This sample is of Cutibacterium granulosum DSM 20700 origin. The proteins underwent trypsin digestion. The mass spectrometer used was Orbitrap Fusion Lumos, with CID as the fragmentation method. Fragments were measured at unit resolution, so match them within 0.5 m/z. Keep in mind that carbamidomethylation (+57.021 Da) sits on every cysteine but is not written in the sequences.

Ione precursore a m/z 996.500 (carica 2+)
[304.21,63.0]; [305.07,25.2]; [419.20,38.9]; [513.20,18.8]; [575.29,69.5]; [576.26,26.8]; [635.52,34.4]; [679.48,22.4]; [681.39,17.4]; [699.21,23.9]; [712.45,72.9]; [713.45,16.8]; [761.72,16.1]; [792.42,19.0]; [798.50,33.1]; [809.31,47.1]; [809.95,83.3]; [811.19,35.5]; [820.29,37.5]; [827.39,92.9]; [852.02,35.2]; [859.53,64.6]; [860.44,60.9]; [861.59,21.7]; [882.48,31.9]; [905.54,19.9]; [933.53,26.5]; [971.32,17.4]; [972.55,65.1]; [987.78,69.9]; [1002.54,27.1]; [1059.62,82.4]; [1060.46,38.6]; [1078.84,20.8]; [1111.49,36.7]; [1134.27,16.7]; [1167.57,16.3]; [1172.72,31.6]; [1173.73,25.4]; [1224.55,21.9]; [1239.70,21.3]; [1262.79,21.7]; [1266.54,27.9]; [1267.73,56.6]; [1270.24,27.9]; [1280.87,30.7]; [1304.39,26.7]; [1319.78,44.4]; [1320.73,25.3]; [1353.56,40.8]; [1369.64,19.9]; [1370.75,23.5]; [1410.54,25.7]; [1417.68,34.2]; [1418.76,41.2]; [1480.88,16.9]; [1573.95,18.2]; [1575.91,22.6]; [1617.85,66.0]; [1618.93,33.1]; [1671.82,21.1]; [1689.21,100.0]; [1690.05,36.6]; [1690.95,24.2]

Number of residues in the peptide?
A total of 17 residues.

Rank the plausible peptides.
* LPEGFEFLSLFHGVDER, near certain, 99%

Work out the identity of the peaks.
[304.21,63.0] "y2"; [305.07,25.2] "?"; [419.20,38.9] "y3"; [513.20,18.8] "?"; [575.29,69.5] "y5"; [576.26,26.8] "y5 iso1"; [635.52,34.4] "?"; [679.48,22.4] "?"; [681.39,17.4] "?"; [699.21,23.9] "?"; [712.45,72.9] "y6"; [713.45,16.8] "y6 iso1"; [761.72,16.1] "?"; [792.42,19.0] "a7"; [798.50,33.1] "y13++"; [809.31,47.1] "?"; [809.95,83.3] "?"; [811.19,35.5] "?"; [820.29,37.5] "?"; [827.39,92.9] "?"; [852.02,35.2] "?"; [859.53,64.6] "y7"; [860.44,60.9] "?"; [861.59,21.7] "?"; [882.48,31.9] "?"; [905.54,19.9] "a8"; [933.53,26.5] "b8"; [971.32,17.4] "?"; [972.55,65.1] "y8"; [987.78,69.9] "p-H2O++"; [1002.54,27.1] "b9-H2O"; [1059.62,82.4] "y9"; [1060.46,38.6] "y9 iso1"; [1078.84,20.8] "?"; [1111.49,36.7] "?"; [1134.27,16.7] "?"; [1167.57,16.3] "?"; [1172.72,31.6] "y10"; [1173.73,25.4] "y10 iso1"; [1224.55,21.9] "?"; [1239.70,21.3] "?"; [1262.79,21.7] "b11-H2O"; [1266.54,27.9] "?"; [1267.73,56.6] "?"; [1270.24,27.9] "?"; [1280.87,30.7] "b11"; [1304.39,26.7] "?"; [1319.78,44.4] "y11"; [1320.73,25.3] "y11 iso1"; [1353.56,40.8] "?"; [1369.64,19.9] "?"; [1370.75,23.5] "?"; [1410.54,25.7] "?"; [1417.68,34.2] "b12"; [1418.76,41.2] "?"; [1480.88,16.9] "?"; [1573.95,18.2] "b14"; [1575.91,22.6] "?"; [1617.85,66.0] "?"; [1618.93,33.1] "?"; [1671.82,21.1] "?"; [1689.21,100.0] "?"; [1690.05,36.6] "?"; [1690.95,24.2] "?"

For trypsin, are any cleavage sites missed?
Count: 0.

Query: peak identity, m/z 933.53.
The peak at m/z 933.53 is b8: the first 8 residues (LPEGFEFL), charge 1+.